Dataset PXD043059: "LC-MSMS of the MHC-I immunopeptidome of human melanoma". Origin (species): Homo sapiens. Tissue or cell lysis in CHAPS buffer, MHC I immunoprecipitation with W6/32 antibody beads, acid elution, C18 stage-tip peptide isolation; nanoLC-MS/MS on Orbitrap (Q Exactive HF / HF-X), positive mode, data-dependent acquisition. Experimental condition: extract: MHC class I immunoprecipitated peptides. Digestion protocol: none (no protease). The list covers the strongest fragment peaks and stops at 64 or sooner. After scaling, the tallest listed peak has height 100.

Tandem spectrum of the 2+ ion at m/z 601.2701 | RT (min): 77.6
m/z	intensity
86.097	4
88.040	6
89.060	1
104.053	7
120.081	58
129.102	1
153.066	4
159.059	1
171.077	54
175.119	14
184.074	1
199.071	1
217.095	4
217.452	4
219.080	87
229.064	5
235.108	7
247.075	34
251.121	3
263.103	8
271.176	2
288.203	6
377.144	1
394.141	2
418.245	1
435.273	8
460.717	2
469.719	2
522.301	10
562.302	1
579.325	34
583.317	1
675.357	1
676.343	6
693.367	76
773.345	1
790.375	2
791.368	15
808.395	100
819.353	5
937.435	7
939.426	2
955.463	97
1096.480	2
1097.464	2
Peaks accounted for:
- imm. L/I, 86.097
- a1, 88.040
- imm. M, 104.053
- imm. F, 120.081
- y1, 175.119
- int. SF-H2O, 217.095
- a2, 219.080
- b2-H2O, 229.064
- int. SF, 235.108
- b2, 247.075
- int. FD, 263.103
- y2-NH3, 271.176
- y2, 288.203
- int. FDN, 377.144
- b3, 394.141
- y3-NH3, 418.245
- y3, 435.273
- y8-NH3++, 469.719
- y4, 522.301
- y5-NH3, 562.302
- y5, 579.325
- y6-H2O, 675.357
- y6-NH3, 676.343
- y6, 693.367
- y7-NH3, 791.368
- y7, 808.395
- y8, 955.463
Best match: DMFDNGSFLR
Estimated probability: 99%
Elemental formula: C52H76N14O17S | Calculated monoisotopic mass: 1200.5234 Da | Precursor mass error: +1.9 ppm | Explained intensity: 86% | Bond coverage: 8 of 9 | Measured neutral mass: 1200.526 Da | Order taken from the database: D1-M2